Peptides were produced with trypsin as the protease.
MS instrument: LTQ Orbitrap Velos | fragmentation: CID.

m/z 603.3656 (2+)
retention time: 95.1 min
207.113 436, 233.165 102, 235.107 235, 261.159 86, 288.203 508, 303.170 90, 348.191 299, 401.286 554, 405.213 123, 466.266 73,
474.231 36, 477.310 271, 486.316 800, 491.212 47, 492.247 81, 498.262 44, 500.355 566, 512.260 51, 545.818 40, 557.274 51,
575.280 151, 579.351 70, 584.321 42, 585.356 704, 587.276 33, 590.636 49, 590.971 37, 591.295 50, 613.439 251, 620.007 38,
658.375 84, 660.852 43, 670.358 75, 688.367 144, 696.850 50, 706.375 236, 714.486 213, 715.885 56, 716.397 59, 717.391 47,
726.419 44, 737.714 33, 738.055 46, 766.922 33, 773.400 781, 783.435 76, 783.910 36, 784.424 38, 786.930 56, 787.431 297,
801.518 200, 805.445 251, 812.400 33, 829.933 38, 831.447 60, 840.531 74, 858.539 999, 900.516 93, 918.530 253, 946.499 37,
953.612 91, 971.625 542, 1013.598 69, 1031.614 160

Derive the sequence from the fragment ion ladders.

Converting the precursor at m/z 603.3656 (2+) to neutral mass gives 1204.717 Da.

The y series is read from the C-terminus and starts from water plus a proton (19.018):
y2 288.203: +269.185 = a gap that may be L/I + R (this step gives no order)
y3 401.286: +113.083 = L/I
y4 500.355: +99.069 = V
y5 613.439: +113.084 = L/I
y6 714.486: +101.047 = T
y7 801.518: +87.032 = S
y8 858.539: +57.021 = G
y9 971.625: +113.086 = L/I
Interval from the last y ion to the full peptide (MH+): 234.10 = a gap that may be A + Y, or F + S, or H + P (this step gives no order)

b series, N-terminal end first, starting from the mass of a proton (1.007):
b2 235.107: +234.100 = a gap that may be A + Y, or F + S, or H + P (this step gives no order)
b3 348.191: +113.084 = L/I
b4 405.213: +57.022 = G
b5 492.247: +87.034 = S
b7 706.375: +214.128 = a gap that may be L/I + T (this step gives no order)
b8 805.445: +99.070 = V
b9 918.530: +113.085 = L/I
b10 1031.614: +113.084 = L/I
From: last b ion; to: whole peptide (MH+ - H2O); difference: 156.10 = R

Combined: [gap 234.100]LGSTLVLLR. These steps give only the mass of each gap. Any L could be I.

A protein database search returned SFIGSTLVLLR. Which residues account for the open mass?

SF accounts for the 234.100 gap (calc. 234.100).
Total: 1204.718 Da calculated, 1204.717 Da from the precursor.

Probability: 99%
Fragment matches: y8+ = 858.539 | y9++ = 486.316 | y4+ = 500.355 | y3+ = 401.286 | y9+ = 971.625 | y2+ = 288.203 | a2+ = 207.113 | b3+ = 348.191 | b8-H2O+ = 787.431 | y9-H2O++ = 477.310 | b9+ = 918.530 | b8+ = 805.445 | y5+ = 613.439 | b7+ = 706.375 | b2+ = 235.107 | y6+ = 714.486 | y7+ = 801.518 | b10+ = 1031.614 | b6-H2O+ = 575.280 | b7-H2O+ = 688.367 | b4+ = 405.213 | int FI-CO = 233.165 | b9-H2O+ = 900.516 | y9-H2O+ = 953.612 | int FI = 261.159 | b5+ = 492.247 | y8-H2O+ = 840.531 | b10-H2O+ = 1013.598 | b5-H2O+ = 474.231